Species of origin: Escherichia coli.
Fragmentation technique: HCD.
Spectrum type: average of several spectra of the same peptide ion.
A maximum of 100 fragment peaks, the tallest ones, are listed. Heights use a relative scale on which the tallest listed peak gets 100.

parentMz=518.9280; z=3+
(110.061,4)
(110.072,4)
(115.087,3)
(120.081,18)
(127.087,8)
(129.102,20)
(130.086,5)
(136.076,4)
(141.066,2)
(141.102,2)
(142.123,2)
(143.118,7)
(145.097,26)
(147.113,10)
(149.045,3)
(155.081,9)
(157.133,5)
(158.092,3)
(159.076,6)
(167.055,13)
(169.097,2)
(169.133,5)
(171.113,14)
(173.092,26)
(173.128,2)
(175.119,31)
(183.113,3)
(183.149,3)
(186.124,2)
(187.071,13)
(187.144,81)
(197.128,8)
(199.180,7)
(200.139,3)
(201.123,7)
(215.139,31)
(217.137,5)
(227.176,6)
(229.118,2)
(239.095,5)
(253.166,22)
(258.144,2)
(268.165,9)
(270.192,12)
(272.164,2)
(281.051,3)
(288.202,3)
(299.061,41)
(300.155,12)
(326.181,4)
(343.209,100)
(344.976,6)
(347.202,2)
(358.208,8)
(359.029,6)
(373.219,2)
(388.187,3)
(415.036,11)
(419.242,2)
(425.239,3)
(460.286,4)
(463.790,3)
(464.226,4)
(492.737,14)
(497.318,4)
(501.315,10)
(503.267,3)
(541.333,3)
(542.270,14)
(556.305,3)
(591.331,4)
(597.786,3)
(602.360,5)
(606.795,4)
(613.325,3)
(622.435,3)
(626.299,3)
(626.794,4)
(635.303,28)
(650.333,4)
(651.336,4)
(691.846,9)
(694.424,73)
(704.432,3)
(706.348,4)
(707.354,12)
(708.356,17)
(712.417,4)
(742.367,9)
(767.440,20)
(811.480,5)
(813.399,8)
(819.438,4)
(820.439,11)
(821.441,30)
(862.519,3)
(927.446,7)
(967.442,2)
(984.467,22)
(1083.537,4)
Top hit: ATLGEVGNAEH[Carbamidomethyl]MLR, probability 0.75; alternatively ATLGEVGNAEHM[Carbamidomethyl]LR, probability 0.15; alternatively ATLGEVGNAE[Carbamidomethyl]HMLR, probability 0.10
Positional isomers that this scan does not fully resolve.
Annotation under the best match:
- H immonium, 110.072
- a2, 145.097
- b2-H2O, 155.081
- y1-NH3, 158.092
- b2, 173.092
- y1, 175.119
- b3-H2O, 268.165
- y2-H2O, 270.192
- int TLG, 272.164
- y2, 288.202
- int LGE, 300.155
- y3, 419.242
- y7++, 464.226
- y8++, 492.737
- y9++, 542.270
- y10-H2O++, 597.786
- y10++, 606.795
- y4, 613.325
- y11-H2O++, 626.299
- y11-NH3++, 626.794
- y11++, 635.303
- y12++, 691.846
- b8, 742.367
- y7, 927.446
- y8-NH3, 967.442
- y8, 984.467
- y9, 1083.537